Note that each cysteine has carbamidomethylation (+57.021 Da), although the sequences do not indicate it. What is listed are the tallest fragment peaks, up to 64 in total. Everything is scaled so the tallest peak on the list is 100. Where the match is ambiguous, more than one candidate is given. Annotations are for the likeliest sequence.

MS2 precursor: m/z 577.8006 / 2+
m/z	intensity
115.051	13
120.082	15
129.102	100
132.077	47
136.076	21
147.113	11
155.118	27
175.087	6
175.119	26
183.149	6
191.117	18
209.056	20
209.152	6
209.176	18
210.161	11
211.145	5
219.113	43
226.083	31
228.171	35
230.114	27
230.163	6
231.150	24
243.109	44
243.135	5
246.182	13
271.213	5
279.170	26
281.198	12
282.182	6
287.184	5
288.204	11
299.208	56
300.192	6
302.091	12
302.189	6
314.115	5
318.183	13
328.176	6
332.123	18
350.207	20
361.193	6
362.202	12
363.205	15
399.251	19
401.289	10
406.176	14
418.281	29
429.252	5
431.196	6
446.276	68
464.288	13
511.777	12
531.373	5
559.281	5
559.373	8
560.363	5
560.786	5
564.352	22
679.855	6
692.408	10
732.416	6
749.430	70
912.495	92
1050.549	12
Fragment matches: 912.495 (y7), 749.430 (y6), 243.109 (b2), 226.083 (b2-NH3), 175.119 (y1), 564.352 (y4), 136.076 (imm(Y)), 406.176 (b3), 288.204 (y2), 401.289 (y3), 692.408 (y5)
Best match: NQYGQYLLR
Match confidence: 0.99
Competing matches: none in contention
Mods: none
Calculated mass: 1153.5880 Da
Backbone bonds with an ion: 7 of 8
Protein match: Glucose-1-phosphate thymidylyltransferase (BSQ49_04010, A0A3Q8C975)
Protein's organism: Liquorilactobacillus hordei
Observed mass: 1153.587 Da
Order not fixed by the main ion series: N1-Q2

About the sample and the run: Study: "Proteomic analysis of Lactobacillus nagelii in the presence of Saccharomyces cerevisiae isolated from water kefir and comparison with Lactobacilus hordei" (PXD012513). Conditions of this sample: organism: Liquorilactobacillus hordei; strain: TMW 1.1822; material: whole culture cells; treatment: none (single culture); time: 10 hour; medium: water kefir medium. Digestion protease: trypsin. These are HCD spectra acquired on Q Exactive HF.